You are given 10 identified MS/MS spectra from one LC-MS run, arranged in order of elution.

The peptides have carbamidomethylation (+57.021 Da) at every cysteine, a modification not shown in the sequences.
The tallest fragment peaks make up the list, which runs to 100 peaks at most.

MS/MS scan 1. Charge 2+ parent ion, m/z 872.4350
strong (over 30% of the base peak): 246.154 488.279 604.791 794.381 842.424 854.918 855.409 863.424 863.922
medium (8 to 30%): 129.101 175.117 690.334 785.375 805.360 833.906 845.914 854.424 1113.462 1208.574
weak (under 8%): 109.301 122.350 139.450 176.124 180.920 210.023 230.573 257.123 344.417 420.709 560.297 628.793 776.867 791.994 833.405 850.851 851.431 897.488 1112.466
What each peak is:
175.117  y1
246.154  y2
257.123  b2
488.279  y4
628.793  b10(2+)
690.334  y6
776.867  b13-NH3(2+)
785.375  b13(2+)
805.360  y7
863.424  precursor-H2O(2+)
863.922  precursor-NH3(2+)
Suggested sequence: QQIEQRRDSDLEAR
Reliability: 90%
Alternatives: none close
Modifications: none
Calculated monoisotopic mass: 1742.8660 Da
Backbone bonds with an ion: 6 of 13
Stretches of unproven order: I3-R7, S9-D10, L11-E12

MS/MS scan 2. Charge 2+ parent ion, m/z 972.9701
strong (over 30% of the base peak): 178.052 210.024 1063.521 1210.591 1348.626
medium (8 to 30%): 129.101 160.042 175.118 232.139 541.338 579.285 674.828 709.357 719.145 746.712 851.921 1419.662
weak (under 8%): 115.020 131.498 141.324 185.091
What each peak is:
175.118  y1
232.139  y2
579.285  b8-H2O
674.828  y13(2+)
709.357  y6
851.921  y17(2+)
1348.626  y13
1419.662  y14
Suggested sequence: GAGGPSVAPGAEAVDKAYDGR
Reliability: 90%
Alternatives: none close
Modifications: none
Calculated monoisotopic mass: 1943.9337 Da
Backbone bonds with an ion: 6 of 20
Stretches of unproven order: G1-G4, P5-V7, P9-D15, K16-D19

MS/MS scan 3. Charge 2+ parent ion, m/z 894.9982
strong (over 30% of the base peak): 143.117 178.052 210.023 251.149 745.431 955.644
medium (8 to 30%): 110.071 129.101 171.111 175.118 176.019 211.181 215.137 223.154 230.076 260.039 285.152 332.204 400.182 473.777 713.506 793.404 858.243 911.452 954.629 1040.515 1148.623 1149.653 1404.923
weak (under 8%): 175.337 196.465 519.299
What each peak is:
129.101  y1-H2O
143.117  a2
171.111  b2
285.152  b3
400.182  b4
793.404  y6
1148.623  y10
Suggested sequence: AVNDIKGGKIEFRVDK
Reliability: 90%
Alternatives: none close
Modifications: none
Calculated monoisotopic mass: 1787.9894 Da
Backbone bonds with an ion: 5 of 15
Stretches of unproven order: A1-V2, I5-K6, G7-I10, E11-K16

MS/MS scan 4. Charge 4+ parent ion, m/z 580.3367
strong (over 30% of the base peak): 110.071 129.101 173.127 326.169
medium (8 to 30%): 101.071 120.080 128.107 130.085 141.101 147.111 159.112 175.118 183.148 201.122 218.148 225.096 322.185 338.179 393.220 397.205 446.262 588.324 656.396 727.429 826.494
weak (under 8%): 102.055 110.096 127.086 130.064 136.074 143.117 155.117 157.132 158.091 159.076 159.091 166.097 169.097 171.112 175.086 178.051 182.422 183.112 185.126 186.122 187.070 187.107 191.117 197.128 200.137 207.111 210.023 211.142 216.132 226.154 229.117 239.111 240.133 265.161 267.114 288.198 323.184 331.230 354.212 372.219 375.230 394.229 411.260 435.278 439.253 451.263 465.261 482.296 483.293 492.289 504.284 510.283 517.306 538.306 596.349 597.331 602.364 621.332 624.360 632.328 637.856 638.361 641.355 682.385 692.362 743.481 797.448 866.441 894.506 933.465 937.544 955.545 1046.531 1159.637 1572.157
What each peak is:
110.071  imm. H
129.101  y1-H2O
130.085  y1-NH3
147.111  y1
173.127  a2
183.112  b2-H2O
200.137  y2-H2O
201.122  b2
218.148  y2
326.169  int(PID)
331.230  y3
338.179  int(HTV)
372.219  int(SVKG)
397.205  int(APID)
439.253  int(PIDI)
446.262  y4
465.261  b14(3+)
483.293  int(PKGSL)
624.360  y12-NH3(2+)
637.856  b13-H2O(2+)
638.361  b13-NH3(2+)
656.396  y6
727.429  y7
826.494  y8
Suggested sequence: TVSVKGPKGSLTHTVVAPIDIAK
Reliability: 90%
Alternatives: none close
Modifications: none
Calculated monoisotopic mass: 2317.3369 Da
Backbone bonds with an ion: 9 of 22
Stretches of unproven order: T1-V2, S3-T14, P18-I19

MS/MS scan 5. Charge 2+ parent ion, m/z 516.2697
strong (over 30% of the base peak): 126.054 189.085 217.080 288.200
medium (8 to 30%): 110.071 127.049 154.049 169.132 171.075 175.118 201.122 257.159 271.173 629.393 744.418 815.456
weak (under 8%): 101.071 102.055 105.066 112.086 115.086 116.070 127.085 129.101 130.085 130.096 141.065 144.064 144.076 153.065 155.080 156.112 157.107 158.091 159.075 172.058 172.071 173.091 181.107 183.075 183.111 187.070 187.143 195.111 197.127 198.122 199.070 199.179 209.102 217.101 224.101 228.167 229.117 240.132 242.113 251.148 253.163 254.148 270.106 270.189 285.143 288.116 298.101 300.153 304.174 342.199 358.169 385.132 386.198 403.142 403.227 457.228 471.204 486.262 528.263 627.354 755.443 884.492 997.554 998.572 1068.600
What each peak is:
102.055  imm. E
112.086  imm. R-NH3
157.107  y1-H2O
158.091  y1-NH3
159.075  int(AD-CO)
175.118  y1
187.070  int(AD)
189.085  a2
199.070  b2-H2O
201.122  int(DL-CO)
217.080  b2
229.117  int(DL)
270.106  b3-H2O
270.189  y2-H2O
271.173  y2-NH3
288.116  b3
288.200  y2
300.153  int(ADL)
342.199  int(DLL)
385.132  b4-H2O
386.198  y3-NH3
403.142  b4
403.227  y3
457.228  int(DLLD)
629.393  y5
744.418  y6
815.456  y7
Suggested sequence: SEADLLDIR
Reliability: 99%
Alternatives: none close
Modifications: none
Calculated monoisotopic mass: 1030.5295 Da
Backbone bonds with an ion: 6 of 8
Stretches of unproven order: S1-E2

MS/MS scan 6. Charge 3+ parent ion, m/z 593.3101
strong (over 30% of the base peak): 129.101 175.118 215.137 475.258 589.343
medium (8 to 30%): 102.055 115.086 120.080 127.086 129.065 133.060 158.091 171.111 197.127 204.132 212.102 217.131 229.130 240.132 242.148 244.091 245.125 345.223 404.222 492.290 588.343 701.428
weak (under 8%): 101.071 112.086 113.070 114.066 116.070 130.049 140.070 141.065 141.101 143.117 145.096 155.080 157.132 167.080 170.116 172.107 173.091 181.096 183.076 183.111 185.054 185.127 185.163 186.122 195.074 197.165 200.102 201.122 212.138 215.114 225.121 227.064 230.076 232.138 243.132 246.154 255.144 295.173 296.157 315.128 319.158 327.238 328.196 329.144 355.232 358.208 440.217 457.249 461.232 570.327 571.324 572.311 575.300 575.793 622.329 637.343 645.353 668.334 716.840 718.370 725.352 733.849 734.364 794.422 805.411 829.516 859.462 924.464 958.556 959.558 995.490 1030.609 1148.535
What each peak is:
102.055  imm. E
112.086  imm. R-NH3
120.080  imm. F
143.117  a2
158.091  y1-NH3
171.111  b2
175.118  y1
215.114  y2-NH3
230.076  int(GGD)
232.138  y2
242.148  b3
295.173  y5(2+)
327.238  a4
328.196  y3-NH3
345.223  y3
355.232  b4
358.208  int(PFL)
475.258  y4-NH3
492.290  y4
572.311  y5-NH3
589.343  y5
805.411  y7
859.462  b9
1148.535  y11
Suggested sequence: LGAIKFGGDNSEPFLGR
Reliability: 99%
Alternatives: none close
Modifications: none
Calculated monoisotopic mass: 1776.9159 Da
Backbone bonds with an ion: 11 of 16
Stretches of unproven order: L1-G2, K5-F6, G7-D9, S11-E12

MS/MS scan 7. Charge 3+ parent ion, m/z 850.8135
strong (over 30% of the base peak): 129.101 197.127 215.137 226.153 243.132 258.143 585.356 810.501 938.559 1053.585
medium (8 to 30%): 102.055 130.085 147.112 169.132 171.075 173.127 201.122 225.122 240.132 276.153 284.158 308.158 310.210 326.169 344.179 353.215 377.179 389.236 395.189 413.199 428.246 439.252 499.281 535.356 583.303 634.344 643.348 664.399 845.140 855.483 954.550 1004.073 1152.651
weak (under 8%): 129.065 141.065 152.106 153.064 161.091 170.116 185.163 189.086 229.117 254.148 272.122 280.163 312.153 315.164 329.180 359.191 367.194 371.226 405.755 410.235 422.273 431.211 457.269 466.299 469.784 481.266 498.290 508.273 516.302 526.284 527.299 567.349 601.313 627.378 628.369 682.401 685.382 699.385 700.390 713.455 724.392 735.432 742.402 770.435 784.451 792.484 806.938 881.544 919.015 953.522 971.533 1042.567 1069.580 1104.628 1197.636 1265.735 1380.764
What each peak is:
102.055  a1
129.065  int(GA)
129.101  y1-H2O
130.085  y1-NH3
147.112  y1
161.091  int(TS-CO)
169.132  int(PV-CO)
171.075  int(TS-H2O)
173.127  int(SL-CO)
189.086  int(TS)
197.127  int(PV)
201.122  int(SL)
215.137  a2
225.122  b2-H2O
226.153  int(PK)
229.117  int(DL)
243.132  b2
258.143  y2-H2O
272.122  int(VDG)
276.153  y2
310.210  int(PVL)
315.164  int(AKD)
326.169  b3-H2O
329.180  int(KEA)
344.179  b3
359.191  int(TSLG)
371.226  y3-H2O
389.236  y3
405.755  y7(2+)
413.199  b4-H2O
422.273  int(PKPV)
428.246  int(GLKE)
431.211  b4
439.252  int(PVLE)
469.784  y9(2+)
526.284  b5-H2O
527.299  y10(2+)
535.356  int(PKPVL)
567.349  y5-H2O
583.303  b6-H2O
585.356  y5
601.313  b6
634.344  b12-H2O(2+)
643.348  b12(2+)
664.399  int(PKPVLE)
713.455  y6
792.484  y7-H2O
806.938  b15(2+)
810.501  y7
845.140  precursor-NH3(3+)
881.544  y8
919.015  y17(2+)
938.559  y9
953.522  b9-H2O
971.533  b9
1004.073  y19(2+)
1042.567  b10
1053.585  y10
1152.651  y11
1265.735  y12
1380.764  y13
Suggested sequence: ELTSLGLKEAKDLVDGAPKPVLEK
Reliability: 99%
Alternatives: none close
Modifications: none
Calculated monoisotopic mass: 2549.4316 Da
Backbone bonds with an ion: 20 of 23
Stretches of unproven order: E1-L2, K8-E9, P20-V21

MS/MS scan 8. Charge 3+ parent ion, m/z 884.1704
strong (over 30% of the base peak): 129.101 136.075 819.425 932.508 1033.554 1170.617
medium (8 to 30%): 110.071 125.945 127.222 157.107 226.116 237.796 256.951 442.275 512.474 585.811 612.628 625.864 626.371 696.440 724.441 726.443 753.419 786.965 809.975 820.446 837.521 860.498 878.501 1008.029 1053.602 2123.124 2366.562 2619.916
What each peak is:
110.071  imm. H
157.107  y1-H2O
442.275  y4
585.811  y10(2+)
625.864  b11-H2O(2+)
626.371  b11-H2O(2+) isotope
724.441  b6
819.425  y7
837.521  b7
878.501  precursor-NH3(3+)
932.508  y8
1033.554  y9
1053.602  b9
1170.617  y10
Suggested sequence: RQVLQVITDKSIVHTLFTEIGPR
Reliability: 90%
Alternatives: none close
Modifications: none
Calculated monoisotopic mass: 2649.4966 Da
Backbone bonds with an ion: 8 of 22
Stretches of unproven order: R1-V6, T8-D9, K10-V13, F17-E19, I20-R23

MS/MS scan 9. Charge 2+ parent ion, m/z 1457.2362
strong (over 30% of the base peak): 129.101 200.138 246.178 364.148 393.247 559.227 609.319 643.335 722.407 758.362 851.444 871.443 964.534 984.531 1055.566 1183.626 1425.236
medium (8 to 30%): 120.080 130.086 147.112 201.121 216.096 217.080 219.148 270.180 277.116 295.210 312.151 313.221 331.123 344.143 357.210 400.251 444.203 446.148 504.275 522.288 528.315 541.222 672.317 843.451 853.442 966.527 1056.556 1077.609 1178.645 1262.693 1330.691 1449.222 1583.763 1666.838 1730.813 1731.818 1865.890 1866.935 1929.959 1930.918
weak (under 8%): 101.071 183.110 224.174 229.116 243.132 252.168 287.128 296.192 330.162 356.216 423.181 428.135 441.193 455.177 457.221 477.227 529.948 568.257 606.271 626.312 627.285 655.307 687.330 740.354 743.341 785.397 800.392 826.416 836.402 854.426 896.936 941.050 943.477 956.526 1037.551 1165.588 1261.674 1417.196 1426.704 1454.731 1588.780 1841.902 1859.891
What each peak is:
101.071  imm. Q
120.080  imm. F
129.101  y1-H2O
130.086  y1-NH3
147.112  y1
183.110  b2-NH3
200.138  b2
201.121  int(LS)
216.096  int(SQ)
217.080  int(SE)
229.116  int(DL)
243.132  int(IE)
246.178  y2
277.116  int(FE)
295.210  b3-H2O
296.192  b3-NH3
312.151  int(ELS-H2O)
313.221  b3
330.162  int(ELS)
331.123  int(SQD)
344.143  int(DDL)
356.216  int(LIE)
364.148  int(SEF)
393.247  y3
400.251  b4
444.203  int(LSQD)
446.148  int(SQDD)
477.227  int(LSEF)
504.275  y4-H2O
522.288  y4
528.315  b5
609.319  y5
626.312  b6-NH3
643.335  b6
722.407  y6
740.354  b7-H2O
758.362  b7
843.451  a8
851.444  y7
853.442  b8-H2O
854.426  b8-NH3
871.443  b8
964.534  y8
966.527  b9-H2O
984.531  b9
1037.551  b10-H2O
1055.566  b10
1077.609  y9
1178.645  y10
1183.626  b11
1330.691  b12
1425.236  precursor-CH4SO(2+)
1454.731  y12
1583.763  y13
1588.780  b14
1666.838  y14-CH4SO
1929.959  y16
Suggested sequence: AKLSQDDLLAQFEEM(ox)TLIELSEFVK
Reliability: 99%
Alternatives: none close
Modifications: oxidation on M15
Calculated monoisotopic mass: 2912.4729 Da
Backbone bonds with an ion: 23 of 24
Stretches of unproven order: A1-K2

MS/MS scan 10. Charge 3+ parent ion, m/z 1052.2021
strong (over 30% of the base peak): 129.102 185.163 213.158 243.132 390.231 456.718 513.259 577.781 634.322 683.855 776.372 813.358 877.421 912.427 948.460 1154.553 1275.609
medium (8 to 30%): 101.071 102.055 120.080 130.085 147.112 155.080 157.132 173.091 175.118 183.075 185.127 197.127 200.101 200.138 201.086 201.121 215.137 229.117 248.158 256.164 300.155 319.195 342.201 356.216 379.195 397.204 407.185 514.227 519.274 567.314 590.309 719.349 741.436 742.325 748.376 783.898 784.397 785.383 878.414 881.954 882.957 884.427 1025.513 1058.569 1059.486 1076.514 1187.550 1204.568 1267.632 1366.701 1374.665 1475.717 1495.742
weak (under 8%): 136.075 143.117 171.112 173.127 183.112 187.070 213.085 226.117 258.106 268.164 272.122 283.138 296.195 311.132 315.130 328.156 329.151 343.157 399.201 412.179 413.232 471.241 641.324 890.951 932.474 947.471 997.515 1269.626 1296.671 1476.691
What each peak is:
101.071  imm. Q
102.055  imm. E
129.102  y1-H2O
130.085  y1-NH3
143.117  int(AV-CO)
147.112  y1
155.080  int(AT-H2O)
157.132  int(AL-CO)
171.112  int(AV)
173.091  int(AT)
173.127  int(TV-CO)
183.075  int(EA-H2O)
183.112  int(TV-H2O)
185.127  int(AL)
185.163  int(VI-CO)
187.070  int(GE)
197.127  int(LT-H2O)
200.101  int(AQ)
201.086  int(EA)
201.121  int(TV)
213.158  int(VI)
215.137  int(LT)
229.117  int(VE)
243.132  int(IE)
248.158  y2
258.106  int(GEA)
272.122  int(AEA)
283.138  int(NAP)
300.155  int(VEA)
319.195  y3
328.156  int(AQQ)
329.151  b3
342.201  int(VIE)
343.157  int(AEAA)
356.216  int(IEL)
390.231  y4
399.201  int(PMAV)
407.185  b8(2+)
456.718  b9(2+)
471.241  int(ELVE)
513.259  b10(2+)
514.227  b5
519.274  y5
577.781  b11(2+)
590.309  y6
634.322  b12(2+)
641.324  int(PMAVIE)
683.855  b13(2+)
719.349  y7
742.325  b7
748.376  b14(2+)
776.372  y8
783.898  b15(2+)
784.397  b15(2+) isotope
813.358  b8
877.421  y9
881.954  b17-H2O(2+)
890.951  b17(2+)
912.427  b9
948.460  y10
997.515  a10
1025.513  b10
1059.486  y11-NH3
1076.514  y11
1154.553  b11
1187.550  y12-NH3
1204.568  y12
1267.632  b12
1275.609  y13
1366.701  b13
1374.665  y14
1475.717  y15
1495.742  b14
Suggested sequence: RGDNAPMAVIELVEALTVAQQATGEAEAATK
Reliability: 99%
Alternatives: none close
Modifications: none
Calculated monoisotopic mass: 3153.5976 Da
Backbone bonds with an ion: 26 of 30
Stretches of unproven order: R1-D3, N4-A5, P6-M7

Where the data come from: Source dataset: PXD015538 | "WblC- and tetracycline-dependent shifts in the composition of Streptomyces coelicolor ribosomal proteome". The sample analysed here came from Streptomyces coelicolor A3(2). Conditions of this sample: strain: A3(2); material: 70S ribosome fraction; genotype: wblC deletion mutant; treatment: tetracycline; dose: 0.25 µg/ml; time: 2 h. Cleaved with trypsin. Instrument: Q Exactive (fragmentation by HCD).